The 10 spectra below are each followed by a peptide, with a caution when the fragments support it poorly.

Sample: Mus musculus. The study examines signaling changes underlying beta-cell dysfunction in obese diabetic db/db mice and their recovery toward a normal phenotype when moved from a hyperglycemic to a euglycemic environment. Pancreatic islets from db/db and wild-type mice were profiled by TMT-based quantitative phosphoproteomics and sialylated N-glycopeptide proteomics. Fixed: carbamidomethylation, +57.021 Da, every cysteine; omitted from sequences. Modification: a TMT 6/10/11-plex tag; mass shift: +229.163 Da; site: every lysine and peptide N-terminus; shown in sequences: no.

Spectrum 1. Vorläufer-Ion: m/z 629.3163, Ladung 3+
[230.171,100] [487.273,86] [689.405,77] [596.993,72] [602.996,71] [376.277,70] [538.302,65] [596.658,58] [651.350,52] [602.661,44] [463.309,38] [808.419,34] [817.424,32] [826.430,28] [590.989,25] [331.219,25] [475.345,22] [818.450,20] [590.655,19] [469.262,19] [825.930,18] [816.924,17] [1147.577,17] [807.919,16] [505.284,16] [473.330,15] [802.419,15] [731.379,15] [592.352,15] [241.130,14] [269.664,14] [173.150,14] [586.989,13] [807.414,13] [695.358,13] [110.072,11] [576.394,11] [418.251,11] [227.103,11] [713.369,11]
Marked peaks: 376.28 [y1 +K], 463.31 [y2 +S], 592.35 [y3 +E], 689.41 [y4 +P], 818.45 [y5 +E], 538.30 [y7^2+ +TR], 651.35 [y9^2+ +PE], 331.22 [b1 +T], 418.25 [b2 +S], 487.27 [b3-98], 713.37 [b5-98], 596.66 [p-98^3+], 227.10 [PE internal], 230.17 [whole tag], 596.99 [p-98^3+ iso1]
Best match: TSS[+79.9663]PETREPESK
ID confidence: 90%
Not ruled out: TSSPET[+79.9663]REPESK, probability 5%
PTMs: phosphorylation on S3 | Organism: Mus musculus | Measured neutral mass: 1884.927 Da

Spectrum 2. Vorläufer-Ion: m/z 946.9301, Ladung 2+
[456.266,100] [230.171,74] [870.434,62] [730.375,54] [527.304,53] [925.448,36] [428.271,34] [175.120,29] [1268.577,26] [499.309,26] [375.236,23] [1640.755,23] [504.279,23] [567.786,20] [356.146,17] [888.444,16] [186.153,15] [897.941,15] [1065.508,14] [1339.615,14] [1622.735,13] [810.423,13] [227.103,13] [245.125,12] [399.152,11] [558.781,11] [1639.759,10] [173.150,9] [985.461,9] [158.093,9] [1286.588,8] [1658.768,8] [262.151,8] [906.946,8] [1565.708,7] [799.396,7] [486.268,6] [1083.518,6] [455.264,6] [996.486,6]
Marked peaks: 175.12 [y1 +R], 262.15 [y2 +S], 375.24 [y3 +L], 504.28 [y4 +E], 730.38 [y6 +PE], 456.27 [b2 +PE], 527.30 [b3 +A], 810.42 [b6 +PGE], 925.45 [b7 +D], 996.49 [b8 +A], 158.09 [y1-17], 245.13 [y2-17], 486.27 [y4-18], 799.40 [y7-98], 870.43 [y8-98], 985.46 [y9-98], 1268.58 [y12-98], 1339.62 [y13-98], 1065.51 [b9-98], 428.27 [a2], 499.31 [a3], 897.94 [p-98^2+], 227.10 [PE internal], 356.15 [PEE internal], 399.15 [PGED internal], 230.17 [whole tag]
Best match: PEAPGEDAS[+79.9663]PEELSR
ID confidence: 99%
Not ruled out: nothing close
PTMs: phosphorylation on S9 | Organism: Mus musculus | Measured neutral mass: 1891.846 Da

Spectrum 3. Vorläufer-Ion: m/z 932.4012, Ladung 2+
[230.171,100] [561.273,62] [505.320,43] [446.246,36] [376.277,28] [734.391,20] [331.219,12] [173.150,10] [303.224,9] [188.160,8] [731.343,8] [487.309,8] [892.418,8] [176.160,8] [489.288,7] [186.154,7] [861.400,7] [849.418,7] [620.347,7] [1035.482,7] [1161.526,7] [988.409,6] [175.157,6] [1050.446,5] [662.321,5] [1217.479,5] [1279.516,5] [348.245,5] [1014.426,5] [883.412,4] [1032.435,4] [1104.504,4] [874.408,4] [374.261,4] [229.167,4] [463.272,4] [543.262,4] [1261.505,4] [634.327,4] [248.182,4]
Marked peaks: 376.28 [y1 +K], 505.32 [y2 +E], 620.35 [y3 +D], 734.39 [y4 +N], 849.42 [y5 +D], 1035.48 [y7 +GE], 331.22 [b1 +T], 446.25 [b2 +D], 561.27 [b3 +D], 662.32 [b4 +T], 487.31 [y2-18], 1104.50 [y8-98], 543.26 [b3-18], 731.34 [b5-98], 1032.44 [b8-98], 1261.51 [b10-98], 303.22 [a1], 634.33 [a4], 883.41 [p-98^2+], 230.17 [whole tag]
Best match: TDDTS[+79.9663]GEDNDEK
ID confidence: 98%
Not ruled out: nothing close
PTMs: phosphorylation on S5 | Organism: Mus musculus | Measured neutral mass: 1862.788 Da

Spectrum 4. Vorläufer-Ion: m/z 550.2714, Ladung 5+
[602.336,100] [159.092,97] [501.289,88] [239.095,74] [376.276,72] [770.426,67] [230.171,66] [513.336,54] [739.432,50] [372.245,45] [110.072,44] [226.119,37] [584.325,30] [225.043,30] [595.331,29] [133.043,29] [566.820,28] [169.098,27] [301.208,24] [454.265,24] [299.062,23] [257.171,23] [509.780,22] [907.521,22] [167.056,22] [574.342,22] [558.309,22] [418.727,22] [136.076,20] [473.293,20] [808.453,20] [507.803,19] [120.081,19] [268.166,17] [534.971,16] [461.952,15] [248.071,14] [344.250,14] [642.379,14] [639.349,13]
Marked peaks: 376.28 [y1 +K], 513.34 [y2 +H], 257.17 [y2^2+], 642.38 [y3 +E], 739.43 [y4 +P], 301.21 [b1 +A], 372.25 [b2 +A], 501.29 [b3 +E], 602.34 [b4 +T], 770.43 [b6 +PA], 808.45 [y5-98], 907.52 [y6-98], 454.27 [y6-98^2+], 566.82 [y8-98^2+], 595.33 [y9-98^2+], 584.33 [b4-18], 344.25 [a2], 473.29 [a3], 574.34 [a4], 169.10 [PA internal], 226.12 [PQ internal], 248.07 [SC internal], 268.17 [PAV internal], 110.07 [immonium H], 133.04 [immonium C(cam)], 159.09 [immonium W], 230.17 [whole tag]
Best match: AAETPAVASCWSGPQVS[+79.9663]PEHK
ID confidence: 99%
Not ruled out: nothing close
PTMs: phosphorylation on S17 | Organism: Mus musculus | Measured neutral mass: 2746.321 Da

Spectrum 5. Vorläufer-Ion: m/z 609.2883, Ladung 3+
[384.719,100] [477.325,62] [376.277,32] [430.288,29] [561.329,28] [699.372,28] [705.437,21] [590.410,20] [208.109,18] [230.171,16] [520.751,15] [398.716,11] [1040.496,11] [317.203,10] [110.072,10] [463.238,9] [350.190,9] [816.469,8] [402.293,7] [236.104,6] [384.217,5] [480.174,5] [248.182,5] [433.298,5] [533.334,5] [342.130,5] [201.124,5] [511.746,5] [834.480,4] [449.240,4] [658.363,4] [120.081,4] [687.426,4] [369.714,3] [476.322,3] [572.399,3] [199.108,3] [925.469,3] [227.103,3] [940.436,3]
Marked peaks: 376.28 [y1 +K], 477.33 [y2 +T], 590.41 [y3 +L], 705.44 [y4 +D], 834.48 [y5 +E], 317.20 [b1 +S], 430.29 [b2 +L], 561.33 [b3 +M], 572.40 [y3-18], 687.43 [y4-18], 816.47 [y5-18], 402.29 [a2], 533.33 [a3], 199.11 [PE-28 internal], 227.10 [PE internal], 342.13 [PED internal], 230.17 [whole tag]
Best match: SLMS[+79.9663]S[+79.9663]PEDLTK
ID confidence: 99%
Not ruled out: nothing close
PTMs: phosphorylation on S4 and phosphorylation on S5 | Organism: Mus musculus | Measured neutral mass: 1824.843 Da

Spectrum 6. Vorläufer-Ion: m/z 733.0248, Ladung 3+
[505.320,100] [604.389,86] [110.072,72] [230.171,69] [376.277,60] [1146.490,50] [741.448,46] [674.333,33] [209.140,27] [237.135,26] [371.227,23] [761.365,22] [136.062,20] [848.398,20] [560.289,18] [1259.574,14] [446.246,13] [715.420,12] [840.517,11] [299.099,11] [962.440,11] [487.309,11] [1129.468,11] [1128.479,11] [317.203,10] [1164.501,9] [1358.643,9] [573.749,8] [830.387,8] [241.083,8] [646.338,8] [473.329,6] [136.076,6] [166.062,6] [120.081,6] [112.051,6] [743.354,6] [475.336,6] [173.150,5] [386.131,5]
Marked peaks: 376.28 [y1 +K], 505.32 [y2 +E], 604.39 [y3 +V], 741.45 [y4 +H], 371.23 [y4^2+], 840.52 [y5 +V], 317.20 [b1 +S], 446.25 [b2 +E], 560.29 [b3 +N], 674.33 [b4 +N], 761.37 [b5 +S], 848.40 [b6 +S], 962.44 [b7 +N], 487.31 [y2-18], 743.35 [b5-18], 830.39 [b6-18], 1146.49 [b9-98], 1259.57 [b10-98], 1358.64 [b11-98], 646.34 [a4], 209.14 [VH-28 internal], 237.14 [VH internal], 110.07 [immonium H], 230.17 [whole tag]
Best match: SENNSSNS[+79.9663]DIVHVEK
ID confidence: 98%
Not ruled out: nothing close
PTMs: phosphorylation on S8 | Organism: Mus musculus | Measured neutral mass: 2196.053 Da

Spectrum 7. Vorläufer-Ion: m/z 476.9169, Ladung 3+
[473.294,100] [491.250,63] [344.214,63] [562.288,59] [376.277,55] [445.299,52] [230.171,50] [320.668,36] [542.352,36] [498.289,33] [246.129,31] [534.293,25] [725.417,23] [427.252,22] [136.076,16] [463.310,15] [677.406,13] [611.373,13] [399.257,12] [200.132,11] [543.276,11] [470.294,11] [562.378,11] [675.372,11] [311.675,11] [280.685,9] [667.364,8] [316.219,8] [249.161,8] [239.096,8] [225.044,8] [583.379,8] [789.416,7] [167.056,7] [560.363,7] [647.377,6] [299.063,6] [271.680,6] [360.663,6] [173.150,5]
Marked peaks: 376.28 [y1 +K], 463.31 [y2 +S], 562.38 [y3 +V], 543.28 [y7^2+], 344.21 [b1 +N], 445.30 [y2-18], 316.22 [a1], 230.17 [whole tag]
Best match: NES[+79.9663]INVSK
ID confidence: 70%
Not ruled out: PFEWPS[+79.9663]K, probability 15%; another sequence or form, probability 15%
Measured neutral mass: 1427.729 Da

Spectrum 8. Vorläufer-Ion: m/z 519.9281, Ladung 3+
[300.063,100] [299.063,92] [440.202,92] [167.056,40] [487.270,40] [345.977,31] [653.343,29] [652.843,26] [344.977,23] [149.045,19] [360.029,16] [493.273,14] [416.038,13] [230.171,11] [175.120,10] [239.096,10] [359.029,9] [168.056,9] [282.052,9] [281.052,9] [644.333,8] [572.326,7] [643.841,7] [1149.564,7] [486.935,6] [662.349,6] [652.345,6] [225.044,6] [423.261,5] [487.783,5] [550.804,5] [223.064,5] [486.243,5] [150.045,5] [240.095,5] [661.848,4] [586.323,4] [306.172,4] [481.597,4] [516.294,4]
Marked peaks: -
Best match: no peptide assigned
Measured neutral mass: 1556.762 Da

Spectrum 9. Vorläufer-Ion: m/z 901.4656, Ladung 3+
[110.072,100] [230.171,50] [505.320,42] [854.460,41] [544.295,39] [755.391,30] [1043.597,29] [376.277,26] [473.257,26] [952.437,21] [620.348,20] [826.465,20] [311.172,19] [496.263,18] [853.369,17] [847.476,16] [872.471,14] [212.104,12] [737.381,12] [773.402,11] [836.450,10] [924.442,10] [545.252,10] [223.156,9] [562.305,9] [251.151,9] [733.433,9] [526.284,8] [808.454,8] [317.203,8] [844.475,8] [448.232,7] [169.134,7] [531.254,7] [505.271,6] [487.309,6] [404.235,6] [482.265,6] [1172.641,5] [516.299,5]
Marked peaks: 376.28 [y1 +K], 505.32 [y2 +E], 620.35 [y3 +D], 733.43 [y4 +I], 847.48 [y5 +N], 1043.60 [y7 +PV], 1172.64 [y8 +E], 317.20 [b1 +S], 404.24 [b2 +S], 853.37 [b6], 952.44 [b7 +V], 545.25 [b8^2+ +H], 487.31 [y2-18], 473.26 [b3-98], 544.30 [b4-98], 755.39 [b6-98], 854.46 [b7-98], 496.26 [b8-98^2+], 924.44 [a7], 212.10 [PN internal], 223.16 [HI-28 internal], 251.15 [HI internal], 311.17 [PNV internal], 448.23 [PNVH internal], 110.07 [immonium H], 230.17 [whole tag]
Best match: SSS[+79.9663]APNVHINTIEPVNIDEK
ID confidence: 95%
Not ruled out: nothing close
PTMs: phosphorylation on S3 | Measured neutral mass: 2701.375 Da

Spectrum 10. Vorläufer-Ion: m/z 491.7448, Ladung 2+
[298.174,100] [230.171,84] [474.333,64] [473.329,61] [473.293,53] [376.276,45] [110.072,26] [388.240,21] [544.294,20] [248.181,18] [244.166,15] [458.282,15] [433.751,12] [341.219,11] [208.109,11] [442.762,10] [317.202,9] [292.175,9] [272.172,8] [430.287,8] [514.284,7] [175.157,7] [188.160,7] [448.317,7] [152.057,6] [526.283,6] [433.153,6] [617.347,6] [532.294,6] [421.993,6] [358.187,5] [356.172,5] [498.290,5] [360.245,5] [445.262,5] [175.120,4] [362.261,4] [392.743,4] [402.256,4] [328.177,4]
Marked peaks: -
Best match: unidentified
Measured neutral mass: 981.475 Da